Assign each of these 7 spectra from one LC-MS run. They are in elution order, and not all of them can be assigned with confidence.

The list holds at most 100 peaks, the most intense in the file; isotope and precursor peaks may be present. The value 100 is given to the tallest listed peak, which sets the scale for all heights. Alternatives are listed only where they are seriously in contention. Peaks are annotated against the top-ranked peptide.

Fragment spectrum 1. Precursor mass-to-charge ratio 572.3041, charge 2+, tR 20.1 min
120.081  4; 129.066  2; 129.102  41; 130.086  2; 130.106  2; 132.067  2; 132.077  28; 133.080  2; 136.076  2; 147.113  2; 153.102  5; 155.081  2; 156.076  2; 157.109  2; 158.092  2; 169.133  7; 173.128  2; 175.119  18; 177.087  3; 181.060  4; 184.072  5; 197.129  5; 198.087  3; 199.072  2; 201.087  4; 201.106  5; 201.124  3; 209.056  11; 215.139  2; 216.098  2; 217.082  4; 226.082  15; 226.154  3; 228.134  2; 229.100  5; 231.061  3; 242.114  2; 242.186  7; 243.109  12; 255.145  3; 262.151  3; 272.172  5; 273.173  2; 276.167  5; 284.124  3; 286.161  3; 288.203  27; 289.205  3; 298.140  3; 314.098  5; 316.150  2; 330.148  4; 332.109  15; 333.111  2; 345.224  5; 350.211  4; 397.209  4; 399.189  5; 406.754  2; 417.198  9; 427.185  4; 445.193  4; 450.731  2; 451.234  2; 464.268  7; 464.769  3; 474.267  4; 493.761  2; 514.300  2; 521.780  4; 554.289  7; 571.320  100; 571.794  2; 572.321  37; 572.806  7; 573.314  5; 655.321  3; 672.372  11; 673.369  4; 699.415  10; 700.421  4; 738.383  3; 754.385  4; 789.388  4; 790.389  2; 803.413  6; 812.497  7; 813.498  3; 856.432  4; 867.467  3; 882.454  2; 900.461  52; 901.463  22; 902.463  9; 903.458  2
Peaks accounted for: y1 +R at 175.119, y2 +S at 262.151, y6 at 699.415, y6(2+) at 350.211, y7 +I at 812.497, y7(2+) at 406.754, y8(2+) +D at 464.268, b2 +SE at 217.082, b3 +D at 332.109, b4 +I at 445.193, b6 +PL at 655.321, b8 +NL at 882.454, y1-H2O at 157.109, y1-NH3 at 158.092, b2-H2O at 199.072, b3-H2O at 314.098, b4-H2O at 427.185, a4 at 417.198, b3 iso1 at 333.111, y8(2+) iso1 at 464.769, y6 iso1 at 700.421, y7 iso1 at 813.498
Possible peptides:
#1 SEDIPLNLSR, probability 0.80
#2 SEDLPLNISR, probability 0.20
The I/L forms fit the peaks equally well.
Observed mass: 1142.594 Da

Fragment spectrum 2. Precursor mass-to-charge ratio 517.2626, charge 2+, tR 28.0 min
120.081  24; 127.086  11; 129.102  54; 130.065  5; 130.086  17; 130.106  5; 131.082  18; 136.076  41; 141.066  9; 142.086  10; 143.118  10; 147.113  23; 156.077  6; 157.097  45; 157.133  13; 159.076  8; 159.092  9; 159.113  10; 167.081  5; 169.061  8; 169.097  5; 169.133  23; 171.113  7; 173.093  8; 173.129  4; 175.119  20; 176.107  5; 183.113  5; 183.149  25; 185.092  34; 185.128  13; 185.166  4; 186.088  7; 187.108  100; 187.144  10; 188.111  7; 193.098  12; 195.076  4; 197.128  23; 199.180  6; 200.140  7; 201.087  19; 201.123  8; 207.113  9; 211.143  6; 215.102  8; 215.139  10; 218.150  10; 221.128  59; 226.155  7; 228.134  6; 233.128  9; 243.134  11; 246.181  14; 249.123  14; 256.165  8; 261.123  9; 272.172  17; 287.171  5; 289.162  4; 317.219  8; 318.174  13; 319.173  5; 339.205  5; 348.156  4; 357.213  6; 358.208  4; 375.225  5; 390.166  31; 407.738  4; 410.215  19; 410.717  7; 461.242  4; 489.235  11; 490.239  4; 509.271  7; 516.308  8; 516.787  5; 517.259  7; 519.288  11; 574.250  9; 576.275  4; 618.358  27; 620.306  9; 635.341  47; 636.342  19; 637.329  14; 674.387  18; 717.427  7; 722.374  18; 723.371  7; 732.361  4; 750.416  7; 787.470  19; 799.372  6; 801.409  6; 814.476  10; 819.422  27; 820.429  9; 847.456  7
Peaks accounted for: y1 +K at 147.113, y2 +V at 246.181, y3 +E at 375.225, y5 +PY at 635.341, y5(2+) at 318.174, y6 +S at 722.374, y7 +P at 819.422, y7(2+) at 410.215, b2 +DV at 215.102, y1-H2O at 129.102, y1-NH3 at 130.086, y3-H2O at 357.213, y7-H2O at 801.409, a2 at 187.108, int. SPY at 348.156, int. PYE at 390.166, int. PYEV at 489.235, int. PSPYE at 574.250, imm. Y at 136.076, y1-H2O iso1 at 130.106, a2 iso1 at 188.111, y7(2+) iso1 at 410.717, int. PYEV iso1 at 490.239, y5 iso1 at 636.342, y6 iso1 at 723.371, y7 iso1 at 820.429
Possible peptides:
#1 DVPSPYEVK, probability 0.99
Precursor error: -2.1 ppm
Observed mass: 1032.511 Da
Order not fixed by the main ion series: D1-V2, P5-Y6

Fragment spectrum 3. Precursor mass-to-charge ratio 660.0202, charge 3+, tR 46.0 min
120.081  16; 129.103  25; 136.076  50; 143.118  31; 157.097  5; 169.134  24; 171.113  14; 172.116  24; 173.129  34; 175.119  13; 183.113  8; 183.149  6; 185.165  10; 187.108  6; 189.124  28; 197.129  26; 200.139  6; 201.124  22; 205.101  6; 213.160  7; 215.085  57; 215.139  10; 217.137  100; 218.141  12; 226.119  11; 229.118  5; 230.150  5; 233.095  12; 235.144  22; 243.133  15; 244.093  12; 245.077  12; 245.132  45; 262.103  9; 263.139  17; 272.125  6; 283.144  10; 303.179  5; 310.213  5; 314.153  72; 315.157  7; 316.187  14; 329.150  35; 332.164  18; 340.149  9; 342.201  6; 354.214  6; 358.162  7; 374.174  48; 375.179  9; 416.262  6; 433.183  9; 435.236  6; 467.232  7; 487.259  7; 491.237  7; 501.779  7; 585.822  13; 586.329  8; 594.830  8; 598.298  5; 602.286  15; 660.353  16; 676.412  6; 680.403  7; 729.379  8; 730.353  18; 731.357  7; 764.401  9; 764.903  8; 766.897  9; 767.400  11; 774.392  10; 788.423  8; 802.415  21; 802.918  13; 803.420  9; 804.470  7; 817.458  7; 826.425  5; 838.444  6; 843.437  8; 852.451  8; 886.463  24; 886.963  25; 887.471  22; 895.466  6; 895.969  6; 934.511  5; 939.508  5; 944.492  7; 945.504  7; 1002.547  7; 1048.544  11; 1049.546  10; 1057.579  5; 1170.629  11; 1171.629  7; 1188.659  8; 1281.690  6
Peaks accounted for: y2 +LG at 189.124, b2 +ML at 245.132, b3 +E at 374.174, b4 +I at 487.259, b5 +D at 602.286, b11 at 1281.690, b14(2+) +HGG at 766.897, b15(2+) +A at 802.415, b17(2+) +VS at 895.466, y2-H2O at 171.113, b13-H2O(2+) at 729.379, b16-NH3(2+) at 843.437, b17-H2O(2+) at 886.463, a2 at 217.137, int. EID-H2O at 340.149, int. PQK at 354.214, int. EID at 358.162, a2 iso1 at 218.141, b3 iso1 at 375.179, b14(2+) iso1 at 767.400, b15(2+) iso1 at 802.918, b15(2+) iso2 at 803.420, b17-H2O(2+) iso1 at 886.963, b17-H2O(2+) iso2 at 887.471, b17(2+) iso1 at 895.969
Possible peptides:
#1 MLEIDPQKVNIHGGAVSLG, probability 0.99
Precursor error: +1.7 ppm
Observed mass: 1977.039 Da
Order not fixed by the main ion series: M1-L2, P6-I11, H12-G14, V16-S17, L18-G19

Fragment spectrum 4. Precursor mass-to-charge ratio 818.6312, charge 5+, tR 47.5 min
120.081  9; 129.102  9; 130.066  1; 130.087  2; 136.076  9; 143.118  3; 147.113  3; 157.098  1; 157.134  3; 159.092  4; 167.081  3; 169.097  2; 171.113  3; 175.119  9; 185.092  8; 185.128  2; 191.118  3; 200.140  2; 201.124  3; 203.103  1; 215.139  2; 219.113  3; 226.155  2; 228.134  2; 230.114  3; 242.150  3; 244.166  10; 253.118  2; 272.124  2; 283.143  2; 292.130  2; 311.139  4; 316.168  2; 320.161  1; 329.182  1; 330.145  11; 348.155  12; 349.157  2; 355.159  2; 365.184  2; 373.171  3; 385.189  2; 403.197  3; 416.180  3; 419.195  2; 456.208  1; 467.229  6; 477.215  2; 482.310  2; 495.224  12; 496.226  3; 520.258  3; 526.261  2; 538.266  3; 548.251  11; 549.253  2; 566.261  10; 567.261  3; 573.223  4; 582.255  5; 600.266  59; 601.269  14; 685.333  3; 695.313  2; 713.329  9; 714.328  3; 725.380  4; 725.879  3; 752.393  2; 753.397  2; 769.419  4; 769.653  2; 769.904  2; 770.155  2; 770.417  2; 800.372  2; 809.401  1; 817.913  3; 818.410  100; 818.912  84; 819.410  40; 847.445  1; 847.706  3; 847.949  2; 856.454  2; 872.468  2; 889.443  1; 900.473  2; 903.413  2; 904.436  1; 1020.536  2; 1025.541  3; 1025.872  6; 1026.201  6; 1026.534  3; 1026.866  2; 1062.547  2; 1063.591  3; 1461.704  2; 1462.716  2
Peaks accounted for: y1 +K at 147.113, y2 +P at 244.166, y8 at 769.419, y9 +S at 856.454, y29(3+) at 1025.541, b3 +GDV at 272.124, b4 +T at 373.171, y1-H2O at 129.102, y1-NH3 at 130.087, y2-H2O at 226.155, y6-H2O at 526.261, y8-NH3 at 752.393, b4-H2O at 355.159, b5-H2O at 456.208, imm. F at 120.081, imm. W at 159.092, y8-NH3 iso1 at 753.397, y29(3+) iso1 at 1025.872, y29(3+) iso2 at 1026.201, y29(3+) iso3 at 1026.534
Possible peptides:
#1 GDVTTQVALQPALKFNGGGHINHTIFWTNLSPKGGGEPK at M+2, probability 0.50
#2 GDVTTQVALQPALKFNGGGHINHTIFWTN(deam)LSPKGGGEPK at M+1, probability 0.05
A deamidated peptide is hard to tell from a heavier isotope of the unmodified one.
Observed mass: 4088.120 Da (M+2 peak)

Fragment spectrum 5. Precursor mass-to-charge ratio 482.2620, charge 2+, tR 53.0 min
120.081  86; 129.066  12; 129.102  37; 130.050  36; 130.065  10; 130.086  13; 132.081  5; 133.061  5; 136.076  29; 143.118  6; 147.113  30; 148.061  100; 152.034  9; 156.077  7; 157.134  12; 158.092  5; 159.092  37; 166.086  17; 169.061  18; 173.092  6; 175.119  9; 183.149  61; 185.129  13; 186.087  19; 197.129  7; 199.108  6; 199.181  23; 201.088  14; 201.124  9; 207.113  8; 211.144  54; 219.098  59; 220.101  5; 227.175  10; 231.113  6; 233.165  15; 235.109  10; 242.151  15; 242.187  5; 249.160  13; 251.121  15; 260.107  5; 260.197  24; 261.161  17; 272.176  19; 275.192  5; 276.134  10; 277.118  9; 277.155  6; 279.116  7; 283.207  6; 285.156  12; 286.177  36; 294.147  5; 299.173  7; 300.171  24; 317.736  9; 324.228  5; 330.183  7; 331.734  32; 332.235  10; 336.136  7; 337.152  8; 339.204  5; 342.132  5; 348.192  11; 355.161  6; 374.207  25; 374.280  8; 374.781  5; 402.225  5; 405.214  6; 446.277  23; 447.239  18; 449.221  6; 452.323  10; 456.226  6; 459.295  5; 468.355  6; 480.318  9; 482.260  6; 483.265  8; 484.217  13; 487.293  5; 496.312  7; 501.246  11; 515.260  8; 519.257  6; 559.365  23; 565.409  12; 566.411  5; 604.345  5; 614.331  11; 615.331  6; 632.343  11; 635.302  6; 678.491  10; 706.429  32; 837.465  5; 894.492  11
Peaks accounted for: y1 +E at 148.061, y2 +A at 219.098, b4 at 519.257, b5 +L at 632.343, y1-H2O at 130.050, y2-H2O at 201.088, b4-H2O at 501.246, b5-H2O at 614.331, a5 at 604.345, precursor(2+) at 482.260, imm. F at 120.081, y2 iso1 at 220.101, b5-H2O iso1 at 615.331
Possible peptides:
#1 KFDQLLAE, probability 0.98
Precursor error: +2.2 ppm
Observed mass: 962.509 Da
Order not fixed by the main ion series: K1-Q4

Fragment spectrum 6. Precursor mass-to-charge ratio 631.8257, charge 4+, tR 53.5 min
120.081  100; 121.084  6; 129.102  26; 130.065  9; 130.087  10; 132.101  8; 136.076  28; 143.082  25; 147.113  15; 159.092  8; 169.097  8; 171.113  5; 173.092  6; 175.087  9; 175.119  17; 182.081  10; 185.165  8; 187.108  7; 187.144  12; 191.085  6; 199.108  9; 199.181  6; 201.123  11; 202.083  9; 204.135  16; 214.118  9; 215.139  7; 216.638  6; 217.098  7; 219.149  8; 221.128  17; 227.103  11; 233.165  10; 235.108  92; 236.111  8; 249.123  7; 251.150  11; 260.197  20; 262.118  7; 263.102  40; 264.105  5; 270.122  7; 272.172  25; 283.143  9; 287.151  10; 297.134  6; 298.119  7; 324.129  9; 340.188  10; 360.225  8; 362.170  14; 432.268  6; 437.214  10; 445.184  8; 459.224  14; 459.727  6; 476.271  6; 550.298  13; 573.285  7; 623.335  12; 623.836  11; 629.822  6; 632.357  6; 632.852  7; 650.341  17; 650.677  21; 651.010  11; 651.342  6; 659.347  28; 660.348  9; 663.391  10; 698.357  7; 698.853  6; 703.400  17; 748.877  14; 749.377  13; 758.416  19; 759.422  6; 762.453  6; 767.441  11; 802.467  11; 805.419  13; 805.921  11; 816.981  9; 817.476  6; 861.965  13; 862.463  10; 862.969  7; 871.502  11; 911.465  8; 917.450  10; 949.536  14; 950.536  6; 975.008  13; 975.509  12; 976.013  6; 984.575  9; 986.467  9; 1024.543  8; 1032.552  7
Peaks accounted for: y1 +R at 175.119, y3 +TR at 432.268, y3(2+) at 216.638, y8 at 917.450, y8(2+) at 459.224, y10(2+) +LD at 573.285, y11(2+) +I at 629.822, y12(2+) +H at 698.357, y13(2+) +T at 748.877, y14(2+) +I at 805.419, y15(2+) +L at 861.965, y17(2+) +PE at 975.008, y17(3+) at 650.341, b2 +AA at 143.082, b3 +A at 214.118, int. PEL at 340.188, imm. F at 120.081, imm. F iso1 at 121.084, y8(2+) iso1 at 459.727, y17(3+) iso1 at 650.677, y17(3+) iso2 at 651.010, y17(3+) iso3 at 651.342, y12(2+) iso1 at 698.853, y13(2+) iso1 at 749.377, y14(2+) iso1 at 805.921, y15(2+) iso1 at 862.463, y15(2+) iso2 at 862.969, y17(2+) iso1 at 975.509, y17(2+) iso2 at 976.013
Possible peptides:
#1 AAATFNPELITHILDGSPEN(deam)TRR, probability 0.95
Precursor error: +0.8 ppm
Observed mass: 2523.274 Da
Order not fixed by the main ion series: T4-N6, P7-E8, L14-D15, G16-N20, T21-R22

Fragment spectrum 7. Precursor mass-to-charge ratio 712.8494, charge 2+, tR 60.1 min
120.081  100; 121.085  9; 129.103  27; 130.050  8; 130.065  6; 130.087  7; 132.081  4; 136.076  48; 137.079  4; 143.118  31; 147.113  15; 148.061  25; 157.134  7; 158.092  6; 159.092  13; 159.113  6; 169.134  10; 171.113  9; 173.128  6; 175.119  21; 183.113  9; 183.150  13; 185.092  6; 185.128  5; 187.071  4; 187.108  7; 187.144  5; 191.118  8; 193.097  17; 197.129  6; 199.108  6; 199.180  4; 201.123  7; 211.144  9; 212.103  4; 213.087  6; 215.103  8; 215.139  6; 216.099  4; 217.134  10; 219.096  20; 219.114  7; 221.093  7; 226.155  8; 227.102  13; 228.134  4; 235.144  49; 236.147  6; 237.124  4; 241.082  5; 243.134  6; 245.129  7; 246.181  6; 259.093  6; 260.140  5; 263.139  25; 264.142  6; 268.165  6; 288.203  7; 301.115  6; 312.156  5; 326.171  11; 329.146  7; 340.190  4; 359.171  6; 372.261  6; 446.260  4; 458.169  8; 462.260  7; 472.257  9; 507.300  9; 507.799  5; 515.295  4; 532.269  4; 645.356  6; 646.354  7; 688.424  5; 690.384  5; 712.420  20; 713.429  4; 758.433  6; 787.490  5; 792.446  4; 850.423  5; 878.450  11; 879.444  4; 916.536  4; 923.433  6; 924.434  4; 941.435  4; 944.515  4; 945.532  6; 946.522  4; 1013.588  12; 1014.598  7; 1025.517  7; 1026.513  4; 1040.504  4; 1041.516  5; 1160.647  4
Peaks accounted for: y1 +K at 147.113, y4 +EGL at 446.260, y6 +LM at 690.384, y8 +GM at 878.450, y9 +F at 1025.517, b2 +VD at 215.103, b3 +N at 329.146, y1-H2O at 129.103, y1-NH3 at 130.087, a2 at 187.108, imm. F at 120.081, imm. F iso1 at 121.085, y9 iso1 at 1026.513
Possible peptides:
#1 VDNAFGMLMEGLK, probability 0.95
Precursor error: +0.2 ppm
Observed mass: 1423.684 Da
Order not fixed by the main ion series: V1-D2, G6-M7, L8-M9, E10-L12

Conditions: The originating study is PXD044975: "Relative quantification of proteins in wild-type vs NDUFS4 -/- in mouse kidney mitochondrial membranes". organism=Mus musculus. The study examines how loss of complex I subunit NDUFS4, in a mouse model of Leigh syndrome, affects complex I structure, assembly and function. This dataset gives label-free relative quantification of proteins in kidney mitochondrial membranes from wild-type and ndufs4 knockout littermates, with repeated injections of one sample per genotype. Conditions of this sample: material: kidney mitochondrial membranes; genotype: wild type; health: healthy; time: age 4-5 weeks. For digestion, trypsin was used. For these measurements the instrument was Q Exactive HF and fragmentation was done by HCD.